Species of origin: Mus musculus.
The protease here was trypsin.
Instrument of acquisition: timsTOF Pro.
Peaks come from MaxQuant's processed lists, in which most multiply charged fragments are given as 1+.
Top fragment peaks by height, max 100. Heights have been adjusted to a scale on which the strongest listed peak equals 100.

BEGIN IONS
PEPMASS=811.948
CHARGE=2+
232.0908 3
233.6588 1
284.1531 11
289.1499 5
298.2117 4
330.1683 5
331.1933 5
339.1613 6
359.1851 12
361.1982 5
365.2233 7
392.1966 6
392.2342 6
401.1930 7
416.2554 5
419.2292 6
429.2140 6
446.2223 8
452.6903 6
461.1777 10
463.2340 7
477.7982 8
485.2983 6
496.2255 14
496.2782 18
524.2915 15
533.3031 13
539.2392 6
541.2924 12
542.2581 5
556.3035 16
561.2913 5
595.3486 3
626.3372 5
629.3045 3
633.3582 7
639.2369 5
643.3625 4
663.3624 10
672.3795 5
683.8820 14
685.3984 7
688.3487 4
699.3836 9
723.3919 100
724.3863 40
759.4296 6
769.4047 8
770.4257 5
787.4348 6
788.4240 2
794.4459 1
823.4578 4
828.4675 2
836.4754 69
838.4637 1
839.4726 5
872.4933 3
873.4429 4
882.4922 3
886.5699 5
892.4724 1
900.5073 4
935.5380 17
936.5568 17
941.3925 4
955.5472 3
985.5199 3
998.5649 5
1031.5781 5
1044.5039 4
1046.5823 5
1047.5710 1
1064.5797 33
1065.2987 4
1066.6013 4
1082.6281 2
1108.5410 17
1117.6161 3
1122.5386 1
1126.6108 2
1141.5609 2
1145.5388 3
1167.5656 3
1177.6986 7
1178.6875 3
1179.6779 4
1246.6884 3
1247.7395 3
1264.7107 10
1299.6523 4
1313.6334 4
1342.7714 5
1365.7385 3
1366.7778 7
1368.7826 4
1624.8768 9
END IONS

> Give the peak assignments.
[(626.3372, "y5"), (723.3919, "y6 +P"), (836.4754, "y7 +L"), (935.5380, "y8 +V"), (1064.5797, "y9 +E"), (1264.7107, "y11 +SL"), (1365.7385, "y12 +T"), (446.2223, "b5"), (688.3487, "b7 +LE"), (787.4348, "b8 +V"), (900.5073, "b9 +L"), (496.2255, "y4-NH3"), (1046.5823, "y9-H2O"), (1047.5710, "y9-NH3"), (524.2915, "y9-NH3++"), (1246.6884, "y11-H2O"), (759.4296, "y14-H2O++"), (541.2924, "b6-H2O"), (769.4047, "b8-H2O"), (882.4922, "b9-H2O"), (672.3795, "b13-H2O++"), (330.1683, "int(SLE)")]

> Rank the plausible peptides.
SGITSLEVLPLHNSR
Posterior probability: 99%

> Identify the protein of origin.
Inter-alpha-trypsin inhibitor heavy chain H5 (Itih5, Q8BJD1), residues 195 to 209; it is shared, with other genes numbering 1.

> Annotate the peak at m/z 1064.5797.
The peak at m/z 1064.5797 comes from y9, that is, the last 9 residues (EVLPLHNSR), charge 1+.

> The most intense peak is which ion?
At m/z 723.3919: y6, corresponding to the last 6 residues (PLHNSR), charge 1+.

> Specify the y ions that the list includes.
y5, y6, y7, y8, y9, y11 and y12.